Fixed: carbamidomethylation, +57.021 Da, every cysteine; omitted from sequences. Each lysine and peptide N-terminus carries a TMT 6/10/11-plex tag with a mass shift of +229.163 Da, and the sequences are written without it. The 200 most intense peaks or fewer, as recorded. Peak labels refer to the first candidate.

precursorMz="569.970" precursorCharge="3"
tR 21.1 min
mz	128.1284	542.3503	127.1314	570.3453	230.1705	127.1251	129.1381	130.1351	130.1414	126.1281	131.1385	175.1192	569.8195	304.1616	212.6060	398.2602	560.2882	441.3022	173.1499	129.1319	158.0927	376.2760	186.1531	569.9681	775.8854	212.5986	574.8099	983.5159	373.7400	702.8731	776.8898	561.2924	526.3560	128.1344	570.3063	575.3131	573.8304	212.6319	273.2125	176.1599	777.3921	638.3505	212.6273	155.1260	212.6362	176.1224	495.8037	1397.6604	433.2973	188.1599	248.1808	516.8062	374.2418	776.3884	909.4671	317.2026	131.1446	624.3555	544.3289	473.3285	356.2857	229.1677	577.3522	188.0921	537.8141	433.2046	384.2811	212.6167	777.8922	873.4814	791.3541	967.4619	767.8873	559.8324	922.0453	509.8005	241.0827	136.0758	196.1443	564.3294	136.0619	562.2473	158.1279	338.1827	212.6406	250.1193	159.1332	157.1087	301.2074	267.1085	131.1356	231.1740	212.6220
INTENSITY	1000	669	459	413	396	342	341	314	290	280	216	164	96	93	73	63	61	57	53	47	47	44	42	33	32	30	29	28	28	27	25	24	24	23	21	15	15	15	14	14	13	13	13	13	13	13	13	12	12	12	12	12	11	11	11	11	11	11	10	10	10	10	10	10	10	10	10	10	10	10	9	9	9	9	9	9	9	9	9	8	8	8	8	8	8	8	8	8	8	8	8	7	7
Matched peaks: 175.1192 = y1 | 304.1616 = y2 | 433.2046 = y3 | 562.2473 = y4 | 791.3541 = y6 | 574.8099 = y7^2+ | 317.2026 = b1 | 560.2882 = b3 | 509.8005 = b5^2+ | 573.8304 = b6^2+ | 638.3505 = b7^2+ | 702.8731 = b8^2+ | 157.1087 = y1-18 | 158.0927 = y1-17 | 569.9681 = precursor^3+ | 230.1705 = tag ion | 126.1281 = reporter | 127.1251 = reporter | 127.1314 = reporter | 128.1284 = reporter | 128.1344 = reporter | 129.1319 = reporter | 129.1381 = reporter | 130.1351 = reporter | 130.1414 = reporter | 131.1356 = reporter | 131.1385 = reporter | 131.1446 = reporter | 176.1224 = y1 isotope | 231.1740 = tag ion isotope | 561.2924 = b3 isotope | 570.3063 = precursor^3+ isotope | 575.3131 = y7^2+ isotope
Candidate peptides:
* SQDKTQEEER - near certain
Modified residues: only the fixed ones; Formula: C64[13C]8H120N18[15N]2O27; Calculated mass: 1706.8841 Da; Share of listed intensity explained: 67%; Measured neutral mass: 1706.888 Da; Order taken from the database: Q2-D3

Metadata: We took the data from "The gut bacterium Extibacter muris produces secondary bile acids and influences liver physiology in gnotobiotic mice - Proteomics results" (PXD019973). Source organism: Mus musculus. Conditions of this sample: material: liver. The sample was digested using trypsin. The measurements were made on Q Exactive HF.